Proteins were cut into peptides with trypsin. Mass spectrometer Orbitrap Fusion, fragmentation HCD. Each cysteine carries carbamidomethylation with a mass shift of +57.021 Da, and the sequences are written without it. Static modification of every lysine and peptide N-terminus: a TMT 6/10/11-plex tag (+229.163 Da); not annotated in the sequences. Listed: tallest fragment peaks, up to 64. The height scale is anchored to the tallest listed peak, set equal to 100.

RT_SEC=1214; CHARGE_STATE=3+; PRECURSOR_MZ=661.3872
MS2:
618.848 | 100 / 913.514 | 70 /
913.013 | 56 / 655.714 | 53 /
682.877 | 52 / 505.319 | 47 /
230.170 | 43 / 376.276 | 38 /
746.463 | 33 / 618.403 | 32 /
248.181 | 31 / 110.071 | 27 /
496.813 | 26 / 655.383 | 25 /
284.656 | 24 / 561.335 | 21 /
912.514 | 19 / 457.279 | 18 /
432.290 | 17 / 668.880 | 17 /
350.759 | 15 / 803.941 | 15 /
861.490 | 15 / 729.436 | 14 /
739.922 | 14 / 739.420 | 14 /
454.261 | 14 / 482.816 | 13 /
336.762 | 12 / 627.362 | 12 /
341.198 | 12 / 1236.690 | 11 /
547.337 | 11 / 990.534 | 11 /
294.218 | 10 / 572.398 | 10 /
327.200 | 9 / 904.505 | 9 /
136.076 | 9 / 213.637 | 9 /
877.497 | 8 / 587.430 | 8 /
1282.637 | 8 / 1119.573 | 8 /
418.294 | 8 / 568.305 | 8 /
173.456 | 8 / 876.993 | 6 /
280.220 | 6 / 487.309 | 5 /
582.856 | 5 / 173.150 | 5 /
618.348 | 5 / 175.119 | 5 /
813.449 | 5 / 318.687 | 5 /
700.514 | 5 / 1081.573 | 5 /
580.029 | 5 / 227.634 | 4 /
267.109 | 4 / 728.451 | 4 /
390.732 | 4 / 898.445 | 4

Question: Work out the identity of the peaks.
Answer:
m/z 376.276: y1 +K
m/z 505.319: y2 +E
m/z 618.403: y3 +L
m/z 746.463: y4 +Q
m/z 861.490: y5 +D
m/z 990.534: y6 +E
m/z 1119.573: y7 +E
m/z 1282.637: y8 +Y
m/z 587.430: b1 +K
m/z 294.218: b1(2+)
m/z 700.514: b2 +I
m/z 350.759: b2(2+)
m/z 432.290: b3(2+) +Y
m/z 496.813: b4(2+) +E
m/z 561.335: b5(2+) +E
m/z 1236.690: b6 +D
m/z 618.848: b6(2+)
m/z 682.877: b7(2+) +Q
m/z 739.420: b8(2+) +L
m/z 803.941: b9(2+) +E
m/z 487.309: y2-18
m/z 728.451: y4-18
m/z 729.436: y4-17
m/z 655.383: precursor-18(3+)
m/z 655.714: precursor-17(3+)
m/z 136.076: imm. Y
m/z 230.170: tag ion
m/z 739.922: b8(2+) M+1

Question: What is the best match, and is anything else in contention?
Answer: KIYEEDQLEK (0.99)